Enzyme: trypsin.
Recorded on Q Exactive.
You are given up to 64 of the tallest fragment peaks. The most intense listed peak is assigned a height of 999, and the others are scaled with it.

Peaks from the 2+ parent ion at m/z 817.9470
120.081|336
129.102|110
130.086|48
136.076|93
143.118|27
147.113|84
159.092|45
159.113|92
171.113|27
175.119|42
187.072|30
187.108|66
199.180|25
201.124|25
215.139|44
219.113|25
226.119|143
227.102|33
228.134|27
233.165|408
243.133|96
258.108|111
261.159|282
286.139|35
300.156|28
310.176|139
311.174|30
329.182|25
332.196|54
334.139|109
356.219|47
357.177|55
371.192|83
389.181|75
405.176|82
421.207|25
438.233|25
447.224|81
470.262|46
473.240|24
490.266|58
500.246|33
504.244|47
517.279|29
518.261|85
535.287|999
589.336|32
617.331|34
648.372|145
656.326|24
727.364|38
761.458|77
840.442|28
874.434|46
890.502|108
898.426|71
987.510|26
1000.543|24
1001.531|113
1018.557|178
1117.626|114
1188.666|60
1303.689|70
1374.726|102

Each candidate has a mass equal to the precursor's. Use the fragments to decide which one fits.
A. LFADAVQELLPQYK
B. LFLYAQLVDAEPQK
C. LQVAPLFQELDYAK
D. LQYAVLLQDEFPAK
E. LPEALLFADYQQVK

A
Counting the matched b and y ions gives 19 for A, 3 for B, 1 for C, 1 for D and 1 for E.

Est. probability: 0.99
Labelled peaks: 535.29 [y4], 233.17 [a2], 120.08 [imm(F)], 261.16 [b2], 1018.56 [y8], 648.37 [y5], 226.12 [int. PQ], 310.18 [y2], 1117.63 [y9], 1001.53 [y8-NH3], 258.11 [int. QE], 129.10 [y1-H2O], 334.14 [int. FAD], 890.50 [y7], 1374.73 [y12], 243.13 [int. EL], 136.08 [imm(Y)], 518.26 [b5], 147.11 [y1], 371.19 [int. QEL], 405.18 [int. FADA], 447.22 [b4], 761.46 [y6], 389.18 [int. PQY], 1303.69 [y11], 1188.67 [y10], 490.27 [a5], 357.18 [int. VQE], 332.20 [b3], 130.09 [y1-NH3], 356.22 [int. ELL], 874.43 [b8], 470.26 [int. VQEL], 215.14 [int. EL-CO], 286.14 [int. DAV], 617.33 [b6], 500.25 [b5-H2O], 589.34 [a6], 187.07 [int. AD], 517.28 [y4-H2O], 143.12 [int. AV-CO], 171.11 [int. AV], 228.13 [int. VQ], 987.51 [b9], 438.23 [y3], 421.21 [y3-NH3], 219.11 [int. FA], 1000.54 [y8-H2O]